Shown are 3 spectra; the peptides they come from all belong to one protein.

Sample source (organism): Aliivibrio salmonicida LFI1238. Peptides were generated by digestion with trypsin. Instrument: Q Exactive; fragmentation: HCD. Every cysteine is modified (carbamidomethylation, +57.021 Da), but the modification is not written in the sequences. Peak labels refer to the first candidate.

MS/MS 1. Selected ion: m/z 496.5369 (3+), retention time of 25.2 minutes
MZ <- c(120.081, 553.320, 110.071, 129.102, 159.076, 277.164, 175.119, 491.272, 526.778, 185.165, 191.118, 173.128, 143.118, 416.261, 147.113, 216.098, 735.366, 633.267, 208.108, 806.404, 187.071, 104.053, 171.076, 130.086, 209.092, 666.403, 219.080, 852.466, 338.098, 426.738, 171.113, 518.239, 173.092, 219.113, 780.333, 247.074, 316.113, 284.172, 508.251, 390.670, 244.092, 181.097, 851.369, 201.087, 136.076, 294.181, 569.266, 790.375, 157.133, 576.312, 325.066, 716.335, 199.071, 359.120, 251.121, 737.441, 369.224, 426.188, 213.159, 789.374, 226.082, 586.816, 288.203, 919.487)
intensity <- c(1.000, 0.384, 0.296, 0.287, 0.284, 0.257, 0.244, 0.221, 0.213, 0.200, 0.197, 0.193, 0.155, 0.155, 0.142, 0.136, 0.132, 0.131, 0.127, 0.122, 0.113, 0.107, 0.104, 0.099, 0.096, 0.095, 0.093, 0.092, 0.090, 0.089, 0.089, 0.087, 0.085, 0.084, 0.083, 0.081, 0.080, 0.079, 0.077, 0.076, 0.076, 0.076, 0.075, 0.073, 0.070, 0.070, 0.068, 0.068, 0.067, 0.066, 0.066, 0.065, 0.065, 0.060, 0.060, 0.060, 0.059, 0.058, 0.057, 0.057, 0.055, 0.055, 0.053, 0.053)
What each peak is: 147.113 y1 +K | 284.172 y2 +H | 518.239 y4 +SM(ox) | 633.267 y5 +D | 780.333 y6 +F | 390.670 y6²⁺ | 851.369 y7 +A | 426.188 y7²⁺ | 244.092 b2 +NE | 359.120 b3 +D | 129.102 y1-H2O | 130.086 y1-NH3 | 569.266 y5-CH4SO | 716.335 y6-CH4SO | 226.082 b2-H2O | 216.098 a2 | 104.053 imm(M) | 110.071 imm(H) | 120.081 imm(F)
Shortlist:
- NEDMFAFDSM(ox)HK	99%
Probable second peptide in the scan: QPLVAEDAIHQIR [z=3] - 175.119 y1 | 288.203 y2 | 416.261 y3 | 553.320 y4 | 666.403 y5 | 737.441 y6 | 852.466 y7

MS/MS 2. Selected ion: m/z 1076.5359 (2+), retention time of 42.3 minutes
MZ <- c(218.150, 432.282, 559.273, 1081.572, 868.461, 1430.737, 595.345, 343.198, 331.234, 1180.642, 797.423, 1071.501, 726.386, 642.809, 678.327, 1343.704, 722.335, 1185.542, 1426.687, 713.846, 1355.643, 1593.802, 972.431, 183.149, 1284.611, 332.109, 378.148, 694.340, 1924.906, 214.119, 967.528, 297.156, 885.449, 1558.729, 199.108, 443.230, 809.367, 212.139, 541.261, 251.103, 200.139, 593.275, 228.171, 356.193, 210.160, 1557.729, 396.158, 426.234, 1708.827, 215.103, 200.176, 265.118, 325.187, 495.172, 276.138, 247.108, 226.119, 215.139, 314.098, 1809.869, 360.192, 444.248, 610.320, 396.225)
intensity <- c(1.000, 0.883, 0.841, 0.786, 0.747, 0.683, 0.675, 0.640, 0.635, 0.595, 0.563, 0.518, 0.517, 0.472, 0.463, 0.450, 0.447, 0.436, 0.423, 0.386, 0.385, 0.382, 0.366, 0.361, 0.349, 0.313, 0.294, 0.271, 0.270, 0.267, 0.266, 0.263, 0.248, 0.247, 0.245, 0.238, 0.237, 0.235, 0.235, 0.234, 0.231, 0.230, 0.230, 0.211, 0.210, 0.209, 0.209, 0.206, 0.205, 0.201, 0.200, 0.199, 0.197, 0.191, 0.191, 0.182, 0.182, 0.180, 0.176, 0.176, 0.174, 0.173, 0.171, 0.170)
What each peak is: 218.150 y2 +AK | 331.234 y3 +L | 432.282 y4 +T | 595.345 y5 +Y | 726.386 y6 +M | 797.423 y7 +A | 868.461 y8 +A | 967.528 y9 +V | 1081.572 y10 +N | 1180.642 y11 +V | 1343.704 y12 +Y | 1430.737 y13 +S | 1593.802 y14 +Y | 1708.827 y15 +D | 1809.869 y16 +T | 1924.906 y17 +D | 228.171 b2 +KV | 343.198 b3 +D | 444.248 b4 +T | 559.273 b5 +D | 722.335 b6 +Y | 809.367 b7 +S | 972.431 b8 +Y | 1071.501 b9 +V | 1185.542 b10 +N | 593.275 b10²⁺ | 1284.611 b11 +V | 642.809 b11²⁺ | 1355.643 b12 +A | 678.327 b12²⁺ | 1426.687 b13 +A | 713.846 b13²⁺ | 1557.729 b14 +M | 200.139 y2-H2O | 210.160 b2-H2O | 325.187 b3-H2O | 426.234 b4-H2O | 541.261 b5-H2O | 200.176 a2 | 694.340 a6 | 214.119 int. VN | 215.103 int. VD | 215.139 int. TL | 247.108 int. YT-H2O | 251.103 int. YS | 265.118 int. YT | 314.098 int. DTD-H2O | 332.109 int. DTD | 356.193 int. NVAA | 378.148 int. MYT-H2O | 396.158 int. MYT | 495.172 int. DTDY | 1558.729 b14 iso1
Shortlist:
- KVDTDYSYVNVAAMYTLAK	99%

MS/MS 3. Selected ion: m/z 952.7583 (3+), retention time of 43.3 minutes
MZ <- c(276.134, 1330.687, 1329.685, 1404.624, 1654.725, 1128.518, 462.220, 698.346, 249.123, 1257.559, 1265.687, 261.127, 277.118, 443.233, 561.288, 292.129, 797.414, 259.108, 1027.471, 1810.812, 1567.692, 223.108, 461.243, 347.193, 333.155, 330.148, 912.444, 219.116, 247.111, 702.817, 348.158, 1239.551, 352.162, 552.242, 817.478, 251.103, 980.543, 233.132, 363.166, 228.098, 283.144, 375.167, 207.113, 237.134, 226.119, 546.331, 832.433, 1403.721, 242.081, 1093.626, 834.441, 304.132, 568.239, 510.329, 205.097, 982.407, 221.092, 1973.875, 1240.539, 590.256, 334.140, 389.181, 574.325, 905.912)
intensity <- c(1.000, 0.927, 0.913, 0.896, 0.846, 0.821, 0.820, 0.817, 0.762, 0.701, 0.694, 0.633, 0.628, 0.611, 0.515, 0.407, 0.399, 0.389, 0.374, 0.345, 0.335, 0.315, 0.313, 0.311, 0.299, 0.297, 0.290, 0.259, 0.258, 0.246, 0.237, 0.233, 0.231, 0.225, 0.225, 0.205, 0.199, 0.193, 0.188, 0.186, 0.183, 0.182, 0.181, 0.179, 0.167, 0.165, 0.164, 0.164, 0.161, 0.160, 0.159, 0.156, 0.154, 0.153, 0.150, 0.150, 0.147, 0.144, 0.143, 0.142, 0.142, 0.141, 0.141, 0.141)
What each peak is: 347.193 y3 +AEK | 462.220 y4 +D | 561.288 y5 +V | 698.346 y6 +H | 797.414 y7 +V | 912.444 y8 +D | 1027.471 y9 +D | 1128.518 y10 +T | 1257.559 y11 +E | 1404.624 y12 +F | 702.817 y12²⁺ | 1567.692 y13 +Y | 1654.725 y14 +S | 1810.812 y16 +GV | 905.912 y16²⁺ | 1973.875 y17 +Y | 276.134 b2 +FQ | 333.155 b3 +G | 1239.551 y11-H2O | 1240.539 y11-NH3 | 259.108 b2-NH3 | 590.256 b6-H2O | 205.097 int. GF | 221.092 int. YG | 223.108 int. SY-CO | 237.134 int. VH | 249.123 int. FE-CO | 251.103 int. SY | 277.118 int. FE | 292.129 int. SGF | 352.162 int. DVH | 363.166 int. SGFA
Shortlist:
- FQGSTSGFAYGVSYFETDDVHVDAEK	99%
Probable second peptide in the scan: M(ox)LSLIPTAEVPVTNM(ox)VR [z=2] - 261.127 b2 | 348.158 b3 | 461.243 b4 | 574.325 b5 | 832.433 y7 | 1329.685 y12

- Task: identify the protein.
  Outer membrane protein (VSAL_I1132, B6EJ86).

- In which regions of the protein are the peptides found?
  NEDMFAFDSMHK (29-40), FQGSTSGFAYGVSYFETDDVHVDAEK (168-193), KVDTDYSYVNVAAMYTLAK (283-301).

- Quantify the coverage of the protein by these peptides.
  17% of the sequence (57 out of 332 residues).